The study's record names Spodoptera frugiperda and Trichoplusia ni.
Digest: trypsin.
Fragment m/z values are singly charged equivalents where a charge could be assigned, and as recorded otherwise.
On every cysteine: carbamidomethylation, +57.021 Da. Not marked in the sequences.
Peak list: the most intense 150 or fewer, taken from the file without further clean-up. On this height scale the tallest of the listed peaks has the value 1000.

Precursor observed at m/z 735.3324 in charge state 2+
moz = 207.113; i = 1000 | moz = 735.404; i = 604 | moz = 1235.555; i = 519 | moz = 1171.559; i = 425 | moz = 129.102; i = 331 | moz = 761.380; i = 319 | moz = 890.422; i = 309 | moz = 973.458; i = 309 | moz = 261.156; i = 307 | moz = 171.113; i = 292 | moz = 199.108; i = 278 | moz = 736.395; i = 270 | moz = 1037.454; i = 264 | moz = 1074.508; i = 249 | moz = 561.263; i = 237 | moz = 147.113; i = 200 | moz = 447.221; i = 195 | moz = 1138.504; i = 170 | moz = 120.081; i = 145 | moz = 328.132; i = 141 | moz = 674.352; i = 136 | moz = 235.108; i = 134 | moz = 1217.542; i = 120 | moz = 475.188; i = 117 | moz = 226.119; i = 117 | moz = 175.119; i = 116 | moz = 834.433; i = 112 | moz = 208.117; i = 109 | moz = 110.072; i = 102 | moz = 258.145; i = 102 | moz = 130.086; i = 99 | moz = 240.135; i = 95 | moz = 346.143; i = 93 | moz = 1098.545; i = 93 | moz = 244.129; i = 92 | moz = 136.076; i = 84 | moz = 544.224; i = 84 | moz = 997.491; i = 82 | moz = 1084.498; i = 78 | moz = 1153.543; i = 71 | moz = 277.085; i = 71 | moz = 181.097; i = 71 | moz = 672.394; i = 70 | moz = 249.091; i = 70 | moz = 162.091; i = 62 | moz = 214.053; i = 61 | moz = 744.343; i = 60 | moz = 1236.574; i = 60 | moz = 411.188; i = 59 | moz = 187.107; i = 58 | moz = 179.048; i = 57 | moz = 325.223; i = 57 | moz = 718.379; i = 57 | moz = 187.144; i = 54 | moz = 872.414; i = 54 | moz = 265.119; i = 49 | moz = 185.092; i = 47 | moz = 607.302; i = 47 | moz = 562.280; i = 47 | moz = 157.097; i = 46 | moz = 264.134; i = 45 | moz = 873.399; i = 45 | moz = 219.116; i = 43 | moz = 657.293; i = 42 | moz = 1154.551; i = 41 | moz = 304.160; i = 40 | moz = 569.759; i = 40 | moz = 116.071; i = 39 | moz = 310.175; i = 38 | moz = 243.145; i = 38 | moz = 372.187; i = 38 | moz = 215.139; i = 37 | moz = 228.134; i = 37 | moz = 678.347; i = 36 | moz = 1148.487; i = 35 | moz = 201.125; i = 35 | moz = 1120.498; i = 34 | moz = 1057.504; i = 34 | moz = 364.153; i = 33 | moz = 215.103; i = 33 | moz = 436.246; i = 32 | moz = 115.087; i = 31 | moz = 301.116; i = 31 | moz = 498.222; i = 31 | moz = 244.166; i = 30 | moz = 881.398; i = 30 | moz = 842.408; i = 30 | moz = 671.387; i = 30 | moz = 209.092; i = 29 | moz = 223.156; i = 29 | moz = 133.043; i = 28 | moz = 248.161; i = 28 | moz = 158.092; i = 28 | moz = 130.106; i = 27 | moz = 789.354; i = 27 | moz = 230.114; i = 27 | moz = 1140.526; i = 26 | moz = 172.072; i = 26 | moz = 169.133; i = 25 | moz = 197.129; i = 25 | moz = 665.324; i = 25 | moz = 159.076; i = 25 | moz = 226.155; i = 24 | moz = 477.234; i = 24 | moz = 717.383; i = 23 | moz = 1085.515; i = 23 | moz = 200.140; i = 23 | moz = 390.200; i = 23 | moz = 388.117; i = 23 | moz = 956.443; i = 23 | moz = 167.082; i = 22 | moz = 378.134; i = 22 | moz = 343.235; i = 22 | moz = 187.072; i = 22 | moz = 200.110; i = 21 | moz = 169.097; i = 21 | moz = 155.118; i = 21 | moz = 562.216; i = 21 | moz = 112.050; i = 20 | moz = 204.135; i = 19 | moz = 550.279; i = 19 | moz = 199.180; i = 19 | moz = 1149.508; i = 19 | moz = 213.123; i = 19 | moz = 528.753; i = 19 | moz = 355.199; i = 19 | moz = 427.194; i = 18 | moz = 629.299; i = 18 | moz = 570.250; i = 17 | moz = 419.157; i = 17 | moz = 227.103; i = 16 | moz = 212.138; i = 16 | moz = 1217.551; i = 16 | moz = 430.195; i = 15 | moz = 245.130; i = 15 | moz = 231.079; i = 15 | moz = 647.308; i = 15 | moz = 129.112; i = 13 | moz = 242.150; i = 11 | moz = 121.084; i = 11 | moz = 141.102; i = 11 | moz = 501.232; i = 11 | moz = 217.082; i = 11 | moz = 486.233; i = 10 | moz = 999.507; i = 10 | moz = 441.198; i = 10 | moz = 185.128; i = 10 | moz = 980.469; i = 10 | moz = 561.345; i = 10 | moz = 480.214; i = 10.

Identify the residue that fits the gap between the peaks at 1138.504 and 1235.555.
Delta = 97.051; match: proline (P) (residue mass 97.053).

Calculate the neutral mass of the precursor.
The expression (m/z − 1.00728) × 2 evaluates to 1468.650 Da.

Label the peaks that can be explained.
F immonium = 120.081 | F immonium M+1 = 121.084 | y1-H2O = 129.102 | y1-NH3 = 130.086 | y1-H2O M+1 = 130.106 | y1 = 147.113 | internal GE-CO = 159.076 | internal PT-CO = 171.113 | internal NG = 172.072 | internal PT-H2O = 181.097 | internal GE = 187.072 | internal PT = 199.108 | internal PT M+1 = 200.110 | internal IN-CO = 200.140 | internal SI = 201.125 | a2 = 207.113 | a2 M+1 = 208.117 | internal ES = 217.082 | internal IN = 228.134 | internal TM(ox)-H2O = 231.079 | b2 = 235.108 | y2-H2O = 243.145 | y2-NH3 = 244.129 | internal FP = 245.130 | internal TM(ox) = 249.091 | y2 = 261.156 | internal M(ox)E = 277.085 | internal NGE = 301.116 | internal PTM(ox)-H2O = 328.132 | internal PTM(ox) = 346.143 | y3-H2O = 372.187 | internal TM(ox)E = 378.134 | y3 = 390.200 | y4-NH3 = 430.195 | y4 = 447.221 | internal PTM(ox)E = 475.188 | y5 = 561.263 | internal PTM(ox)ES = 562.216 | y10²⁺ = 569.759 | y6 = 674.352 | y7 = 761.380 | y8-H2O = 872.414 | y8-NH3 = 873.399 | y8 = 890.422 | y9-CH4SO = 973.458 | y9 = 1037.454 | y10-CH4SO = 1074.508 | y10-H2O = 1120.498 | y10 = 1138.504 | y11-CH4SO = 1171.559 | y11-H2O = 1217.542 | y11 = 1235.555

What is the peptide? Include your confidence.
- SFPTM(ox)ESINGENK (confidence 0.99)

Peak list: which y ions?
y1, y2, y3, y4, y5, y6, y7, y8, y9, y10 and y11.

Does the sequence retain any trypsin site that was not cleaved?
No, none.

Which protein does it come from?
Myosin heavy chain 95F isoform X1 (LOC118268178, A0A9R0D2Z9, Spodoptera frugiperda), residues 1034 to 1046.

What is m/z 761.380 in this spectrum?
Assignment for m/z 761.380: y7, i.e. the last 7 residues (SINGENK), charge 1+.